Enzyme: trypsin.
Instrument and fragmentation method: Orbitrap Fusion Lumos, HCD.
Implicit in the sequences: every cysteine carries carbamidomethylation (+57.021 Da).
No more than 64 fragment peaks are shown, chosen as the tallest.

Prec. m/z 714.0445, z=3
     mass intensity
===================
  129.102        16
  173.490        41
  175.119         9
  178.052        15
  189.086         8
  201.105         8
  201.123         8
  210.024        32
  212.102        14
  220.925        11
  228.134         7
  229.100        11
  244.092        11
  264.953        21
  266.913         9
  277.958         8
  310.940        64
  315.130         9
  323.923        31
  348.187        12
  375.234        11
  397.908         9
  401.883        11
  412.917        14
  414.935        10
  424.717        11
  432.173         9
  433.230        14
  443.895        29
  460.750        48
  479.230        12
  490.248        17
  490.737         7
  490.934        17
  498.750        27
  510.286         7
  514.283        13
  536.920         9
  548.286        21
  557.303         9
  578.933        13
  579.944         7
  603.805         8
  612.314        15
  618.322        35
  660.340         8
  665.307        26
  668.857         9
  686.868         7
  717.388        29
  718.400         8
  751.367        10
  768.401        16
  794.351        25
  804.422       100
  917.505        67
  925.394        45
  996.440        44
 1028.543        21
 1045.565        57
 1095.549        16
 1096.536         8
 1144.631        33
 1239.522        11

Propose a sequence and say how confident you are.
{"KGNKEPNPMVQLSVQDVTR": "secure, 99%"}

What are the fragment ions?
y1+ at 175.119 | internal-PM-CO at 201.105 | internal-LS at 201.123 | internal-PN at 212.102 | internal-VQ at 228.134 | internal-PM at 229.100 | internal-QD at 244.092 | y3+ at 375.234 | b8-NH3++ at 424.717 | b8++ at 433.230 | b9++ at 498.750 | y9-H2O++ at 514.283 | b10++ at 548.286 | b5+ at 557.303 | b11-NH3++ at 603.805 | b11++ at 612.314 | y5+ at 618.322 | b12-NH3++ at 660.340 | b12++ at 668.857 | y12++ at 686.868 | y6+ at 717.388 | b7-NH3+ at 751.367 | b7+ at 768.401 | y7+ at 804.422 | y8+ at 917.505 | y9-NH3+ at 1028.543 | y9+ at 1045.565 | b10+ at 1095.549 | y10+ at 1144.631
Apparently also in the isolation window: STNEAMEWMNSK (2+), giving b2+ at 189.086 | y3+ at 348.187 | b4+ at 432.173 | y4+ at 479.230 | y5+ at 665.307 | y6+ at 794.351 | y7+ at 925.394